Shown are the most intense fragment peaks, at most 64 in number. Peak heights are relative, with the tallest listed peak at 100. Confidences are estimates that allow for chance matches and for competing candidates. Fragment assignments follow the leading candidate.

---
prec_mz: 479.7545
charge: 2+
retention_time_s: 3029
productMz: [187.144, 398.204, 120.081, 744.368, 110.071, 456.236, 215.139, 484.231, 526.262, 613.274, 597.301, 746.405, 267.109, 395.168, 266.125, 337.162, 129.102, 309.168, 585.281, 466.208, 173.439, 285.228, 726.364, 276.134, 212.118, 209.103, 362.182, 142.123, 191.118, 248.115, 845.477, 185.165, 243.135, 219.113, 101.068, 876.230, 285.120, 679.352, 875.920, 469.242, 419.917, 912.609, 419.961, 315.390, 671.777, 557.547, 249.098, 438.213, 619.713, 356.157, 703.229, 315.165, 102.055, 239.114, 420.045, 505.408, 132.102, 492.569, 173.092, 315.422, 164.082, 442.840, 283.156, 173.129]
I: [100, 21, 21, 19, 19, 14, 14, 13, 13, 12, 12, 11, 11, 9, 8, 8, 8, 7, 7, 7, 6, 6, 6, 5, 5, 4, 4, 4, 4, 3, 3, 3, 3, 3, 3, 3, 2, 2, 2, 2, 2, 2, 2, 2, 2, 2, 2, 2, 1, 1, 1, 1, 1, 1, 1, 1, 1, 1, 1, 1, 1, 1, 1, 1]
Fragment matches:
132.102	y1 +L
398.204	y3 +HE
469.242	y4 +A
526.262	y5 +G
597.301	y6 +A
744.368	y7 +F
215.139	b2 +TL
243.135	y2-H2O
726.364	y7-H2O
187.144	a2
191.118	internal FA-CO
209.103	internal AH
219.113	internal FA
239.114	internal HE-CO
249.098	internal HE-H2O
266.125	internal GAH
267.109	internal HE
276.134	internal FAG
337.162	internal AGAH
395.168	internal GAHE
102.055	imm(E)
110.071	imm(H)
120.081	imm(F)
Leading candidate: TLFAGAHEL
Estimated probability: 99%
Mods: none
Formula: C44H67N11O13
Backbone bonds with an ion: 6 of 8
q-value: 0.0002
Protein's organism: Homo sapiens
Precursor neutral mass: 957.494 Da

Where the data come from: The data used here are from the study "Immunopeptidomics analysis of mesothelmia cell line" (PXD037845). The origin of the sample is Homo sapiens. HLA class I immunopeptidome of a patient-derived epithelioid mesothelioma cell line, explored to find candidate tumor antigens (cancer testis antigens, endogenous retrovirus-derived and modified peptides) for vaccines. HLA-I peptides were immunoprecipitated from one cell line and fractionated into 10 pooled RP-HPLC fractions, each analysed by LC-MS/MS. Sample preparation did not include digestion with a protease. Analysis was carried out on Orbitrap Fusion.